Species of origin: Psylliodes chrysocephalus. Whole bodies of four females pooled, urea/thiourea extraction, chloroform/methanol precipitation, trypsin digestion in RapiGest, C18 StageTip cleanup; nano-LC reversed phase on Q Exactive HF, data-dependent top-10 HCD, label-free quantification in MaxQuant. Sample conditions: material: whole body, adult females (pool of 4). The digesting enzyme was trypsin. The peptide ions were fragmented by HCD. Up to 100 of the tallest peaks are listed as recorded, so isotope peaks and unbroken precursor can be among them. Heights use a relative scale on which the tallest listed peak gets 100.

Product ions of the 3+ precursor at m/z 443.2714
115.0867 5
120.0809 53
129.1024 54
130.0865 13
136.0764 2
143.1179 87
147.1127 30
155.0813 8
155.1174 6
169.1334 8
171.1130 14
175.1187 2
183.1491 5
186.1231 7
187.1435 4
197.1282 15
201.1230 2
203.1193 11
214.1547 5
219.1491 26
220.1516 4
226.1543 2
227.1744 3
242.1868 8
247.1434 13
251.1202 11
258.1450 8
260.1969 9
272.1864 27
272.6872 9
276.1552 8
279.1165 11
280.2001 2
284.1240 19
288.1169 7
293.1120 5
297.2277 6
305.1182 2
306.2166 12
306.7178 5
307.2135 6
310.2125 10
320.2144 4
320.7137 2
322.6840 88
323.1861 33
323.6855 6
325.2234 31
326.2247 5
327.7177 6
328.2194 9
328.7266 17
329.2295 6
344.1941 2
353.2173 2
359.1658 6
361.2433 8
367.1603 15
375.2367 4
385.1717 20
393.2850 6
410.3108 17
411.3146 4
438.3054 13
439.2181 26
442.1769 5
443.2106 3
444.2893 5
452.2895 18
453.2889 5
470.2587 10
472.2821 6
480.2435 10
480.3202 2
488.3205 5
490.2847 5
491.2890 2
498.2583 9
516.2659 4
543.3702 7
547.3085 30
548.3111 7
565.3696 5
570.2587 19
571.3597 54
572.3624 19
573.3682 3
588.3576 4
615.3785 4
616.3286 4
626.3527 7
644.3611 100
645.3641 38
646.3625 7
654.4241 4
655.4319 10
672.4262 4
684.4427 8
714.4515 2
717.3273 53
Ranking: {"FVKPVIPGETLK": "99%"}
Modifications: none | Elemental formula: C64H106N14O16 | Precursor mass error: +0.9 ppm | Share of listed intensity explained: 55% | Organism: Psylliodes chrysocephalus | Order taken from the database: F1-V2, P4-V5
Peak labels:
147.11  y1+
260.20  y2+
361.24  y3+
490.28  y4+
547.31  y5+
644.36  y6+
322.68  y6++
247.14  b2+
375.24  b3+
571.36  b5+
684.44  b6+
129.10  y1-H2O+
130.09  y1-NH3+
242.19  y2-H2O+
626.35  y6-H2O+
219.15  a2+
284.12  internal PGE
288.12  internal GET
310.21  internal PVI
325.22  internal VKP
385.17  internal PGET
438.31  internal KPVI
498.26  internal PGETL
120.08  imm. F
220.15  a2+ iso1
323.19  y6++ iso1
323.69  y6++ iso2
326.22  internal VKP iso1
491.29  y4+ iso1
548.31  y5+ iso1
572.36  b5+ iso1
573.37  b5+ iso2
645.36  y6+ iso1
646.36  y6+ iso2